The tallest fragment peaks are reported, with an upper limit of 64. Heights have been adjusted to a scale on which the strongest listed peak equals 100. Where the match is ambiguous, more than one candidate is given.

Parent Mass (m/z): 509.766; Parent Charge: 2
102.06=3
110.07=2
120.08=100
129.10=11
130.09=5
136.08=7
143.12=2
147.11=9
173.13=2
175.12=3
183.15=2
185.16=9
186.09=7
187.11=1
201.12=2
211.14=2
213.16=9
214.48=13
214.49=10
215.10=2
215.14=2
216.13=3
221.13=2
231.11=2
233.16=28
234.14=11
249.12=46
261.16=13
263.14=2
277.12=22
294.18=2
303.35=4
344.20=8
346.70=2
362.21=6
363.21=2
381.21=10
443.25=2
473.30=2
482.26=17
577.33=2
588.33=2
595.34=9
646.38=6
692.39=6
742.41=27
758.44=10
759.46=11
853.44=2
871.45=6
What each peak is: 147.11: y1 +K; 234.14: y2 +S; 381.21: y3 +F; 482.26: y4 +T; 595.34: y5 +L; 742.41: y6 +F; 871.45: y7 +E; 277.12: b2 +FE; 129.10: y1-H2O; 130.09: y1-NH3; 216.13: y2-H2O; 363.21: y3-H2O; 577.33: y5-H2O; 853.44: y7-H2O; 249.12: a2; 215.14: LT internal; 233.16: FL-CO internal; 261.16: FL internal; 344.20: FLT-H2O internal; 362.21: FLT internal; 102.06: imm E; 120.08: imm F
Best match: FEFLTFSK
ID confidence: confident
Modifications: none; Elemental formula: C51H71N9O13; Explained intensity: 73%; Backbone bonds with an ion: 7 of 7; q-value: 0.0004; Residues the ladder does not order: none

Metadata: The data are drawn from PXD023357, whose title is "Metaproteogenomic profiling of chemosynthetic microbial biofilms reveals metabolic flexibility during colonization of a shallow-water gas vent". Conditions of this sample: organism: microbial mat metagenome (Epsilon- and Gammaproteobacteria); material: filamentous microbial biofilm; setting: shallow-water marine gas vent, about 3 m depth; extract: total protein, Laemmli buffer and urea, in-gel trypsin digest; method: label-free nanoLC-MS/MS, C18, Q Exactive HF, data-dependent acquisition. The protein sample was treated with trypsin for digestion.